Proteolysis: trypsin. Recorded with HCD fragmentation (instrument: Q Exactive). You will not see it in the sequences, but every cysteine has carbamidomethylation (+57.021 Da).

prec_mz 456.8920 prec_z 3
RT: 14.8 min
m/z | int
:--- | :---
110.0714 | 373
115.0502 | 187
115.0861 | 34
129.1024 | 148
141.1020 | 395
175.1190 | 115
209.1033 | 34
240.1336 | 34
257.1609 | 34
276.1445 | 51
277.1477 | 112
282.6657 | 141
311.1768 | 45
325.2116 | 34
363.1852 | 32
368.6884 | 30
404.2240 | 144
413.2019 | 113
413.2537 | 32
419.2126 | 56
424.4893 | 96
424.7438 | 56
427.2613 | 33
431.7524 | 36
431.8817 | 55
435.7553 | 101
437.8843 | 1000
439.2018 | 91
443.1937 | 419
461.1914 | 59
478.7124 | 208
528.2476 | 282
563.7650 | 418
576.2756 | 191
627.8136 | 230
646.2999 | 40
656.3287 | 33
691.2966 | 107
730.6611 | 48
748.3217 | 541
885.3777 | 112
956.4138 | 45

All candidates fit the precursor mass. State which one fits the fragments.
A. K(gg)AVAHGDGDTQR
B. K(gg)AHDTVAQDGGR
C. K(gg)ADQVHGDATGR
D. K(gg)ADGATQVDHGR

A
The b and y ion matches total 13 for A, 4 for B, 6 for C and 3 for D.

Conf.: 99%
Marked peaks: 748.3217 -> y7, 443.1937 -> y8++, 563.7650 -> y11++, 110.0714 -> imm H, 528.2476 -> y10++, 478.7124 -> y9++, 576.2756 -> y5, 404.2240 -> y3, 175.1190 -> y1, 885.3777 -> y8, 691.2966 -> y6, 311.1768 -> b5++, 956.4138 -> y9, 209.1033 -> int(AH), 413.2537 -> b3